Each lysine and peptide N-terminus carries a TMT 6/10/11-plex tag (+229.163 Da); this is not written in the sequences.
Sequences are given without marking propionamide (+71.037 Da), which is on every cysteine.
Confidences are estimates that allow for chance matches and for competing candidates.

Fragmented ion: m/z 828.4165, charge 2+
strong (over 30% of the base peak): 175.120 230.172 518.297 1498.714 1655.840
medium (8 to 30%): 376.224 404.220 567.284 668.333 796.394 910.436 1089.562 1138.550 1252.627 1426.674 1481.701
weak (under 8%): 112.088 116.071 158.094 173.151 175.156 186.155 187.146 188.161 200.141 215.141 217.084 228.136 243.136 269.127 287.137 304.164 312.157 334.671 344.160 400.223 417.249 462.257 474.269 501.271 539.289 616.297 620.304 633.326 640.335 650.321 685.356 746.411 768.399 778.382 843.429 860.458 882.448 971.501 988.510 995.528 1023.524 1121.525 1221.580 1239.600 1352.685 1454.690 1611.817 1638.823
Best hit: CYTQNIDTLER, 0.99
PTMs: only the fixed ones; Molecular formula: C67[13C]4H115N18[15N]O24S; Intensity explained: 73%; Bonds covered: 10 of 10; Species: Mus musculus; Measured neutral mass: 1654.818 Da; Order taken from the database: none
Fragment matches:
- y1+, 175.120
- y2+, 304.164
- y3+, 417.249
- y4+, 518.297
- y5+, 633.326
- y6+, 746.411
- y7+, 860.458
- y8+, 988.510
- y9+, 1089.562
- y10+, 1252.627
- b1+, 404.220
- b2+, 567.284
- b3+, 668.333
- b4+, 796.394
- b5+, 910.436
- b6+, 1023.524
- b7+, 1138.550
- b8+, 1239.600
- b9+, 1352.685
- y1-NH3+, 158.094
- y2-NH3+, 287.137
- y3-NH3+, 400.223
- y4-NH3+, 501.271
- y5-NH3+, 616.297
- y7-NH3+, 843.429
- b3-H2O+, 650.321
- b4-H2O+, 778.382
- b7-NH3+, 1121.525
- b8-H2O+, 1221.580
- a1+, 376.224
- a2+, 539.289
- a3+, 640.335
- a4+, 768.399
- a6+, 995.528
- prec+, 1655.840
- internal TL-CO, 187.146
- internal NI-CO, 200.141
- internal TL, 215.141
- internal DT, 217.084
- internal NI, 228.136
- internal LE, 243.136
- internal TQN, 344.160
- Imm-R-NH3, 112.088
- cleaved tag, 230.172

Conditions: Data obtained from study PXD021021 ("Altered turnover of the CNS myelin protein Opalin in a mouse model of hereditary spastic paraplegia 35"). The sample material stems from Mus musculus. The enzyme used for digestion was trypsin. Instrument = LTQ Orbitrap Velos. The software merged each recognised isotope cluster into one peak at charge 1.